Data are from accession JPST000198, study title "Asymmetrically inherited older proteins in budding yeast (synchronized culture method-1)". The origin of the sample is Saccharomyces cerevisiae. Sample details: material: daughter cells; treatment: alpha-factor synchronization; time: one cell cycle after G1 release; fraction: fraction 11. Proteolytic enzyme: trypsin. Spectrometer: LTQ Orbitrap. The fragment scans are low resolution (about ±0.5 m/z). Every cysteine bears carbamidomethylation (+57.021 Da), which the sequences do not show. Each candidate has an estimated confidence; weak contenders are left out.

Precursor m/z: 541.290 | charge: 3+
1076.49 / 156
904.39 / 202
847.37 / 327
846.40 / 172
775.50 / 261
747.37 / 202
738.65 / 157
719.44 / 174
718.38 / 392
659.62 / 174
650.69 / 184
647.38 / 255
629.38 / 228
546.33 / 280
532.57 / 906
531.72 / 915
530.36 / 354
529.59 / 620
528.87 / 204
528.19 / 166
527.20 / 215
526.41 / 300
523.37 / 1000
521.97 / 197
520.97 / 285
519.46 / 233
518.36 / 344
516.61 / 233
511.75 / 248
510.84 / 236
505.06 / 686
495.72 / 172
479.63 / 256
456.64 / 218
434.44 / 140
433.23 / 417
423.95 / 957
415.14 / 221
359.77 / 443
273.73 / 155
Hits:
- RFEITQEGDKITGK [0.99]
PTMs: none
Chemical formula: C70H116N20O24
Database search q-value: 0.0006
Protein: Uncharacterized protein YFR016C (YFR016C, P43597)
Location: 761-774
Protein's organism: Saccharomyces cerevisiae
Neutral mass: 1620.848 Da
Order not shown by the fragments: R1-E3, I4-T5, G8-G13
Peak assignments: {"273.73": "b4++ or y5++", "359.77": "y7++", "415.14": "b3-H2O or y8-H2O++", "423.95": "y8++", "433.23": "b3", "518.36": "a4", "546.33": "y5 or b4", "629.38": "b5-H2O", "647.38": "b5", "659.62": "b11++ or y12++", "718.38": "y7", "719.44": "y7 M+1", "738.65": "b13++", "775.50": "b6", "847.37": "y8", "904.39": "b7", "1076.49": "b9 or y10"}